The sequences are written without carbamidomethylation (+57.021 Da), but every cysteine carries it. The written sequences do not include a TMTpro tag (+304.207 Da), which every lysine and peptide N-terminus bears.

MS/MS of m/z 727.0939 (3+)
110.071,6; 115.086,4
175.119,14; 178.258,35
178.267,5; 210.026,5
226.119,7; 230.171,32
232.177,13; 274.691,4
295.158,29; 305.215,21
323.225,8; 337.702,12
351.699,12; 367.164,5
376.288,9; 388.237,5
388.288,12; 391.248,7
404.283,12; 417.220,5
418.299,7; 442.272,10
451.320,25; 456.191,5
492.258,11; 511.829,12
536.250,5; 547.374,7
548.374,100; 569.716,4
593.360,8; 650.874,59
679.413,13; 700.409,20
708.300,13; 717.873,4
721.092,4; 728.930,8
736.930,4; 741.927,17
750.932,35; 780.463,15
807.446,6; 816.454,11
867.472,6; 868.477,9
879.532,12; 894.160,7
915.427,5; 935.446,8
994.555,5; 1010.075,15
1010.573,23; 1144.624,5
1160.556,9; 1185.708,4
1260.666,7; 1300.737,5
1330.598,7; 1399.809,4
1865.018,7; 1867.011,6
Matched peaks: 274.691 [y2++], 305.215 [intact tag], 376.288 [a1], 404.283 [b1], 451.320 [y1], 511.829 [b4++], 548.374 [y2], 593.360 [b5++], 650.874 [b6++], 679.413 [y3], 700.409 [b7++], 721.092 [precursor-H2O+++], 741.927 [b8-H2O++], 750.932 [b8++], 780.463 [y4], 807.446 [b9-H2O++], 816.454 [b9++], 879.532 [y5], 994.555 [y6], 1185.708 [b5], 1300.737 [b6], 1399.809 [b7]
Likeliest peptide: VKGEYDVTMPK (secure)
Molecular formula: C80[13C]21H166N16[15N]6O27S; Theoretical neutral mass: 2178.2540 Da; Mass error: +2.7 ppm; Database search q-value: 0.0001; From protein: AHNAK nucleoprotein (Ahnak, E9Q616); Position in protein: 959-969; Organism: Mus musculus; Stretches of unproven order: K2-E4

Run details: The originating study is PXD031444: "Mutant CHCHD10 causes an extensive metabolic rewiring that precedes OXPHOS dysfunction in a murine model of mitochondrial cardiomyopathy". This one is from Mus musculus. The sample: material: heart. The digest was prepared with trypsin. Fragmentation was carried out by HCD, with Orbitrap Fusion Lumos as the instrument.